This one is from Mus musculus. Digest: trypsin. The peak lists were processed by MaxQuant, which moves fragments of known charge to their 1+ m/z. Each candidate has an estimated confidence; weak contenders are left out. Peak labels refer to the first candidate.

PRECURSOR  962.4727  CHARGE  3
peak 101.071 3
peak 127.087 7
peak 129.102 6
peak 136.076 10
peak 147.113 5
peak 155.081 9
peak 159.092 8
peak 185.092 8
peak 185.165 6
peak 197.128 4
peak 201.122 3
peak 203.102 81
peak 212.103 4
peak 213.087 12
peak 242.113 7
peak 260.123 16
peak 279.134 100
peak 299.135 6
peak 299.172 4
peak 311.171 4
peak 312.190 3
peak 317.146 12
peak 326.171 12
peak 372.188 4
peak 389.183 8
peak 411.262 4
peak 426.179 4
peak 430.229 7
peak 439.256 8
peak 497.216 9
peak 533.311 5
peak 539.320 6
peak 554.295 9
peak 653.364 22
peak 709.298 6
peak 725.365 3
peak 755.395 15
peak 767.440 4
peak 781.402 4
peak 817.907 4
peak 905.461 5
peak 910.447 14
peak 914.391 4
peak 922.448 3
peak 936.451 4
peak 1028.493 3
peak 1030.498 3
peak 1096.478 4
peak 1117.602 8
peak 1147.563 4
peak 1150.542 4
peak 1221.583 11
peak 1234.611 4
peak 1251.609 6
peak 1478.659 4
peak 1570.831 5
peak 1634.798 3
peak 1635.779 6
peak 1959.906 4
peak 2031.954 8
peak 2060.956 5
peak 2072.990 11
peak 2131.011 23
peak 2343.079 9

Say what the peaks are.
- 101.07: immonium Q
- 127.09: int. GP-CO
- 155.08: int. GP
- 185.09: y2-H2O+
- 197.13: b2+
- 203.10: y2+
- 212.10: int. NP
- 213.09: int. PD
- 242.11: y3-H2O+
- 260.12: y3+
- 299.14: y4-H2O+
- 312.19: int. PIT
- 317.15: y4+
- 326.17: int. PDL
- 411.26: b4+
- 426.18: int. PPC(cam)A
- 430.23: y5+
- 439.26: int. PDLL
- 497.22: int. PPC(cam)AA
- 539.32: b5+
- 554.30: int. PITQN
- 653.36: b6+
- 725.37: int. PPLKEC(cam)
- 755.40: y8+
- 817.91: b14++
- 910.45: b8+
- 1030.50: b18++
- 1251.61: y13+
- 1634.80: b14+
- 2131.01: b19+
- 2343.08: b21+

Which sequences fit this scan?
VPITQNPC(cam)PPLKEC(cam)PPC(cam)AAPDLLGGPS (almost certain)

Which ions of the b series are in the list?
b2, b4, b5, b6, b8, b14, b18, b19 and b21.

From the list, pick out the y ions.
y2, y3, y4, y5, y8 and y13.

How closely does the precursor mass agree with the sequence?
Calc. m/z 962.4713, error +1.4 ppm.